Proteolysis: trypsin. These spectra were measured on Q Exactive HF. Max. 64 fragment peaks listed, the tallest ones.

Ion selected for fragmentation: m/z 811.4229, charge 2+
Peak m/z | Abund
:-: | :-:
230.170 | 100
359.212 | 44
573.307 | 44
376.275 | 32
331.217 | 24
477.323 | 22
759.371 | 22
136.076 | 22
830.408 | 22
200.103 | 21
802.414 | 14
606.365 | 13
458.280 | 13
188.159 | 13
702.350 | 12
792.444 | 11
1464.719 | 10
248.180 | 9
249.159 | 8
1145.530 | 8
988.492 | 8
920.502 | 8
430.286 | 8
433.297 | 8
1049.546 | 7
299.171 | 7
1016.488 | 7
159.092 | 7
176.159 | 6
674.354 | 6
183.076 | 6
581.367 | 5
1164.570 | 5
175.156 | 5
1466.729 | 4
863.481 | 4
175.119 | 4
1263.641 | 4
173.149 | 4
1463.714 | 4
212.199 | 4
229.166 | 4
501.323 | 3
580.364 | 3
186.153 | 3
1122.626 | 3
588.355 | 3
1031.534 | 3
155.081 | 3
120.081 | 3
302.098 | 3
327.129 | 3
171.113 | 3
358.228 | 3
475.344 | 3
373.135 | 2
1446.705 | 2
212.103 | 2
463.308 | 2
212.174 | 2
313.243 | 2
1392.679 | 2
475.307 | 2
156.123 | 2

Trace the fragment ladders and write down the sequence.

The neutral mass calculated from the precursor m/z 811.4229 and charge 2+ is 1620.831 Da.

The y-ion series, read from the C-terminus, with a start of 19.018 (water plus a proton):
y1 376.275: +357.257 = K(+229.16)
y2 477.323: +101.048 = T
y3 606.365: +129.042 = E
y4 792.444: +186.079 = W
y5 863.481: +71.037 = A
y6 920.502: +57.021 = G
y7 1049.546: +129.044 = E
y8 1164.570: +115.024 = D
y9 1263.641: +99.071 = V
Mass difference, last y ion to MH+: 358.20 = E with the terminal +229.16

b ladder from the N-terminus, baseline proton = 1.007:
b1 359.212: +358.205 = E with the terminal +229.16
b2 458.280: +99.068 = V
b3 573.307: +115.027 = D
b4 702.350: +129.043 = E
b5 759.371: +57.021 = G
b6 830.408: +71.037 = A
b7 1016.488: +186.080 = W
b8 1145.530: +129.042 = E
From the last b ion to the whole peptide (MH+, less water): 458.30 = maybe K(+229.16) + T; order not shown

Peptide: [TMT6plex]-EVDEGAWETK[TMT6plex] | calculated mass: 1620.840 Da.

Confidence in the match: highly likely
Fragment annotation: 376.275 (y1+) | 477.323 (y2+) | 606.365 (y3+) | 792.444 (y4+) | 863.481 (y5+) | 920.502 (y6+) | 1049.546 (y7+) | 1164.570 (y8+) | 1263.641 (y9+) | 359.212 (b1+) | 458.280 (b2+) | 573.307 (b3+) | 702.350 (b4+) | 759.371 (b5+) | 830.408 (b6+) | 1016.488 (b7+) | 1145.530 (b8+) | 588.355 (y3-H2O+) | 1031.534 (y7-H2O+) | 331.217 (a1+) | 430.286 (a2+) | 674.354 (a4+) | 988.492 (a7+) | 802.414 (p-H2O++) | 302.098 (internal DEG) | 373.135 (internal DEGA) | 159.092 (immonium W) | 230.170 (tag ion)